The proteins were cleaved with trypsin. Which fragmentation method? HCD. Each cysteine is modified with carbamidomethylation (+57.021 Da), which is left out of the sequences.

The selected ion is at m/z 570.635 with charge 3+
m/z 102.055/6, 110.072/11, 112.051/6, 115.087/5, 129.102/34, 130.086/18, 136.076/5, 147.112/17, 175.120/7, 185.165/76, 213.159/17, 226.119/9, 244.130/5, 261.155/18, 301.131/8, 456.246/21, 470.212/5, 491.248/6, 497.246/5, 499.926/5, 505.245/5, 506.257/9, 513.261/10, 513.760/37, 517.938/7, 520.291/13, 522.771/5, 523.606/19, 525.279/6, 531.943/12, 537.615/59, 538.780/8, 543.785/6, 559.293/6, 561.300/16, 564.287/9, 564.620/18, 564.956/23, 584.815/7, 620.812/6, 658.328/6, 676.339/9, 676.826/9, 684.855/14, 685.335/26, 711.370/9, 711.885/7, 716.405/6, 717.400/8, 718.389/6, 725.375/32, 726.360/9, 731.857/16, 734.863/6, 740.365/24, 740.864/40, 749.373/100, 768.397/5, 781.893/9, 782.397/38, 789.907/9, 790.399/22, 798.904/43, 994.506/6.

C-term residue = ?
Lysine (K).

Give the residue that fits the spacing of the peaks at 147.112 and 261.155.
The residue mass of asparagine (N) is 114.043, which matches the gap of 114.043.

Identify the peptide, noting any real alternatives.
LVEAEERRHSLENK - almost certain

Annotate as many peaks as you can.
mz,ion
102.055,imm(E)
110.072,imm(H)
129.102,y1-H2O+
130.086,y1-NH3+
147.112,y1+
185.165,a2+
213.159,b2+
244.130,y2-NH3+
261.155,y2+
520.291,y8++
564.956,prec-NH3+++
584.815,y9++
676.339,y11-NH3++
684.855,y11++
725.375,b12++
740.365,y12-H2O++
740.864,y12-NH3++
749.373,y12++
782.397,b13++
789.907,y13-H2O++
790.399,y13-NH3++
798.904,y13++